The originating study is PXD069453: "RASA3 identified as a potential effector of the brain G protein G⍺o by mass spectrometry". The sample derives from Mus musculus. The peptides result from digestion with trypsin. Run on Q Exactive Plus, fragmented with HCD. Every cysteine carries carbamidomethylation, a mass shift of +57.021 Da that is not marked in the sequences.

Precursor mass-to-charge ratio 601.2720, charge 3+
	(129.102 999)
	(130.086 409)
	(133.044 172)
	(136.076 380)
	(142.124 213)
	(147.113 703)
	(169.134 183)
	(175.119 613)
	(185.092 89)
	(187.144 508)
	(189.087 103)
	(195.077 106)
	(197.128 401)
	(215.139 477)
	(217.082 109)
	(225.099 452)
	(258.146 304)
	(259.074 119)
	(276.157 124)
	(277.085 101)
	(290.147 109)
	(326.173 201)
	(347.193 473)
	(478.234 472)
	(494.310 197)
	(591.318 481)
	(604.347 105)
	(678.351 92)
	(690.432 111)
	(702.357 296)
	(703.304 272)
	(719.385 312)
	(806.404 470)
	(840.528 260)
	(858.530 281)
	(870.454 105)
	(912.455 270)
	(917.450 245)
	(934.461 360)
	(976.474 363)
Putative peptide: LTEM[Oxidation]ETM[Oxidation]QSQLMAEK
Confidence in the match: 99%
Error: -0.1 ppm
Measured neutral mass: 1800.794 Da
Stretches of unproven order: L1-T2, E3-M7
Peak labels: 147.113 y1; 276.157 y2; 347.193 y3; 478.234 y4; 591.318 y5; 719.385 y6; 806.404 y7; 934.461 y8; 215.139 b2; 129.102 y1-H2O; 130.086 y1-NH3; 258.146 y2-H2O; 702.357 y6-NH3; 917.450 y8-NH3; 197.128 b2-H2O; 326.173 b3-H2O; 703.304 b6-H2O; 187.144 a2; 259.074 internal-EM[Oxidation]-H2O; 277.085 internal-EM[Oxidation]